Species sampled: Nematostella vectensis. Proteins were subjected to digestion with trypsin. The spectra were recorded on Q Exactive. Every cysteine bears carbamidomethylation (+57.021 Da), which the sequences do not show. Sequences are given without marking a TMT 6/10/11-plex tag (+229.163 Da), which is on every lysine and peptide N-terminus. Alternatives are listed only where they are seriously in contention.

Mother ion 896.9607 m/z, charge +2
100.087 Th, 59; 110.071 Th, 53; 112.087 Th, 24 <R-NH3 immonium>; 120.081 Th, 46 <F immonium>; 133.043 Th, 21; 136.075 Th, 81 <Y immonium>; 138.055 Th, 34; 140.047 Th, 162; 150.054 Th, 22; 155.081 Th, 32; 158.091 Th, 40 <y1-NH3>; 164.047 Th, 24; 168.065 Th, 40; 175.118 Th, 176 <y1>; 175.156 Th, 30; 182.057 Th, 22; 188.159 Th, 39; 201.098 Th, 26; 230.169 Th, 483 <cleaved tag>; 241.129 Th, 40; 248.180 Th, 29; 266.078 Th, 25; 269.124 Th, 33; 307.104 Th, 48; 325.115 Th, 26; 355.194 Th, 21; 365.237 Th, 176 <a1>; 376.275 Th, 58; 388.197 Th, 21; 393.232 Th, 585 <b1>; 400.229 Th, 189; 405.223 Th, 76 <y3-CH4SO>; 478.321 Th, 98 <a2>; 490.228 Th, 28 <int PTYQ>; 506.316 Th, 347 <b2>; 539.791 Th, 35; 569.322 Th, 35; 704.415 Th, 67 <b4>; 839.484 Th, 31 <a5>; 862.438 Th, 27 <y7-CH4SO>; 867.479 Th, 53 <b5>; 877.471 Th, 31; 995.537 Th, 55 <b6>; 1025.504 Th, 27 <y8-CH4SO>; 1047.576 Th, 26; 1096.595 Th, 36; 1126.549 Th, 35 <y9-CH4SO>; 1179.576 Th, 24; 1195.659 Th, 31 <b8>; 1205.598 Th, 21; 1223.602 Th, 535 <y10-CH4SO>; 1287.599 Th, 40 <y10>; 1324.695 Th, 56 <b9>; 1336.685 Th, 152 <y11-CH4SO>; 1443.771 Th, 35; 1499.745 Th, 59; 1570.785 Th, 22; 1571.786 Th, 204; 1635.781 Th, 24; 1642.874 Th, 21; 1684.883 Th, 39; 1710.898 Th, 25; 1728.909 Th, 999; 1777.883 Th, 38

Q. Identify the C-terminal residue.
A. It is arginine (R).

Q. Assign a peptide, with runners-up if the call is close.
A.
1. YLPTYQTVEFM(ox)R | 0.99

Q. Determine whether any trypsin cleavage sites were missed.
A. No site was missed.

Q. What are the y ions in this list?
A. y1 and y10.